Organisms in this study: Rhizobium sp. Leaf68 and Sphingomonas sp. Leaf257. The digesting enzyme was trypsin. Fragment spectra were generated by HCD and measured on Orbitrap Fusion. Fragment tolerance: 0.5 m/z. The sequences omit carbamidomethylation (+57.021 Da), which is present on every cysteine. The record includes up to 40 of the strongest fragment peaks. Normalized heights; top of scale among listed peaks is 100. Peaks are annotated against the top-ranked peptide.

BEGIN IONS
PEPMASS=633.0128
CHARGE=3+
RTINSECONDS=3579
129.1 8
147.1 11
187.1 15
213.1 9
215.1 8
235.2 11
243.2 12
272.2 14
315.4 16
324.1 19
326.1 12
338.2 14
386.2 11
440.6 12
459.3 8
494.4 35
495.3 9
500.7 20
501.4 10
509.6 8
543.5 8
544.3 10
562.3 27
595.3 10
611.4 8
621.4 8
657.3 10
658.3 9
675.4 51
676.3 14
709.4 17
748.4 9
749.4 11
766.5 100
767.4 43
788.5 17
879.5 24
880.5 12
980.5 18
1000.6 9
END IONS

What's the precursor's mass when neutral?
The calculation (m/z − 1.00728) × 3 returns 1896.017 Da.

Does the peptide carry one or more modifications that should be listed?
Yes: oxidation on M1.

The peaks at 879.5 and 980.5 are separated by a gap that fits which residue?
Gap of 101.0 observed, consistent with residue mass 101.0 for threonine (T).

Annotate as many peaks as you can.
129.1 y1-H2O, 147.1 y1, 243.2 y2-NH3, 338.2 b6++, 440.6 y8++, 459.3 b8++, 494.4 y4, 495.3 y4 iso1, 544.3 b5-H2O, 562.3 b5, 595.3 y5, 657.3 b6-H2O, 675.4 b6, 676.3 b6 iso1, 709.4 y6, 748.4 y7-H2O, 749.4 y7-NH3, 766.5 y7, 767.4 y7 iso1, 788.5 b7, 879.5 y8, 880.5 y8 iso1, 980.5 y9, 1000.6 b9-H2O

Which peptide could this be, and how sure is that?
1) M[Oxidation]KANTILETIGNTPHIK, probability 0.99

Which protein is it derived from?
Cysteine synthase (cysK, A0ABU5LM03, Sphingomonas sanguinis), residues 1 to 17.

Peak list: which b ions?
b5, b6, b7 and b8.

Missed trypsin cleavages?
1 found, after K2.